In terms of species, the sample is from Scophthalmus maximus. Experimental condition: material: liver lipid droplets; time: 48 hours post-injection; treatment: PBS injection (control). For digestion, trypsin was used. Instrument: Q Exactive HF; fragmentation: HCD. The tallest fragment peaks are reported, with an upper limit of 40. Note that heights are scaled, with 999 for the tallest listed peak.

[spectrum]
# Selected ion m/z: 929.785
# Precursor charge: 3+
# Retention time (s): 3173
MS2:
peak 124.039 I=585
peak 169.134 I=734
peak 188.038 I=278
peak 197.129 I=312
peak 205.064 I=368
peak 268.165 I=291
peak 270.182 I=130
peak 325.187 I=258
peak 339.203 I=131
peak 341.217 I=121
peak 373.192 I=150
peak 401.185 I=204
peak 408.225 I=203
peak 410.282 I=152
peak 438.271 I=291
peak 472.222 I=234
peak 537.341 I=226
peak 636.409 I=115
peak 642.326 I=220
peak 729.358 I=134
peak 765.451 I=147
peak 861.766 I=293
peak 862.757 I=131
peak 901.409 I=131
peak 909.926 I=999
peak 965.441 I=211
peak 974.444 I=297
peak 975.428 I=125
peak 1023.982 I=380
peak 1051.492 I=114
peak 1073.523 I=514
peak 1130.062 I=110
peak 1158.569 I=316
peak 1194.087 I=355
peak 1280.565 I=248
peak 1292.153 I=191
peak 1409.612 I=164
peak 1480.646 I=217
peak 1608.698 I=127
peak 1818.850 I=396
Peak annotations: 169.134 PV-CO internal, 197.129 PV internal, 205.064 b2+, 268.165 PVA internal, 270.182 GIV internal, 325.187 PVAG internal, 339.203 PIQ internal, 341.217 VAGI internal, 373.192 a4+, 401.185 b4+, 408.225 b5-CH4SO+, 438.271 PVAGI internal, 472.222 b5+, 537.341 PVAGIV internal, 642.326 b7+, 729.358 y6+, 861.766 y25+++, 901.409 y17-NH3++, 909.926 y17++, 965.441 y18-H2O++, 974.444 y18++, 1023.982 y19++, 1051.492 y9+, 1073.523 b22++, 1130.062 y21++, 1158.569 y22++, 1194.087 y23++, 1280.565 y12+, 1292.153 y25++, 1409.612 y13+, 1480.646 y14+, 1608.698 y15+, 1818.850 y17+
Top hit: GM[Oxidation]PVAGIVVEPIQAEGGDNHASSNFFK, probability 99%
Calculated monoisotopic mass: 2786.3334 Da | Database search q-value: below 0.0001 | Source protein: 4-aminobutyrate aminotransferase, mitochondrial (abat, A0A8D3D0W6) | Species: Scophthalmus maximus | Measured neutral mass: 2786.333 Da